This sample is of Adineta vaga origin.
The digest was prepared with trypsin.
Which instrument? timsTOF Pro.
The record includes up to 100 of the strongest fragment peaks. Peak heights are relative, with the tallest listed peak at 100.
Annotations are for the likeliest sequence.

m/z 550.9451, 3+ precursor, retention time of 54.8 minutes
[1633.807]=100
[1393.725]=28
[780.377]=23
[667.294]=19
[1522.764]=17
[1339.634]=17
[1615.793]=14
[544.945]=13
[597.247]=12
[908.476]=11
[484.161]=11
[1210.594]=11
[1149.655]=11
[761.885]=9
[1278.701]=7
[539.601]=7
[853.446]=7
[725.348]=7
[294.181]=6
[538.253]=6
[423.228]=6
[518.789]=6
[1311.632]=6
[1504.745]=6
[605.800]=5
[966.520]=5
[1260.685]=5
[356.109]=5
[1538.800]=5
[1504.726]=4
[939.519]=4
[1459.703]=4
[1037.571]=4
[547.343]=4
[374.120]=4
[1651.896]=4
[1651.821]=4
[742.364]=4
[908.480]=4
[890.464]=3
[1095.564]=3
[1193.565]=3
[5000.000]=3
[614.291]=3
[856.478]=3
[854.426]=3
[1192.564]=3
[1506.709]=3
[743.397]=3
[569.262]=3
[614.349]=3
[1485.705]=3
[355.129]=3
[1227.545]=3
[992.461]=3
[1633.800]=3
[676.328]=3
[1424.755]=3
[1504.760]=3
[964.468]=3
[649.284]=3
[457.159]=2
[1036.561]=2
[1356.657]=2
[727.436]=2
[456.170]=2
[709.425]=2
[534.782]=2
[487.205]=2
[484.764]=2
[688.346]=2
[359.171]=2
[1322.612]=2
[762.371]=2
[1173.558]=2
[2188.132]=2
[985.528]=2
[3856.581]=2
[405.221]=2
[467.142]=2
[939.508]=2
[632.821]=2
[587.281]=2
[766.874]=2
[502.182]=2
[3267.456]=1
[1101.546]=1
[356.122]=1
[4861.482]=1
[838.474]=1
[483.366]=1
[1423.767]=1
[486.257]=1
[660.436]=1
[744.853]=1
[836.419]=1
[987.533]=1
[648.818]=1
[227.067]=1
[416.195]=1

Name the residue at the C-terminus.
Lysine, K.

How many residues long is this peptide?
The peptide has 13 residues.

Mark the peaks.
294.181: y2 | 355.129: b3-H2O | 356.109: b3-NH3 | 374.120: internal EDE | 423.228: y3 | 483.366: internal LKKL | 484.161: b4-H2O | 486.257: internal DELK | 487.205: internal EDEL | 502.182: b4 | 518.789: y8++ | 538.253: y4 | 544.945: precursor-H2O+++ | 597.247: b5-H2O | 605.800: b10-H2O++ | 649.284: y5-H2O | 667.294: y5 | 725.348: b6-H2O | 761.885: y12++ | 762.371: y6-H2O | 780.377: y6 | 853.446: b7-H2O | 854.426: b7-NH3 | 890.464: y7-H2O | 908.476: y7 | 966.520: b8-H2O | 1036.561: y8 | 1095.564: b9-H2O | 1149.655: y9 | 1210.594: b10-H2O | 1260.685: y10-H2O | 1278.701: y10 | 1339.634: b11-H2O | 1393.725: y11 | 1504.726: b12 | 1504.760: y12-H2O | 1522.764: y12

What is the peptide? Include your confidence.
QEDELKKLEDEFK, secure

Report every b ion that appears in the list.
b4 and b12.

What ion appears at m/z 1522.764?
m/z 1522.764 is labelled y12, which refers to the last 12 residues (EDELKKLEDEFK), charge 1+.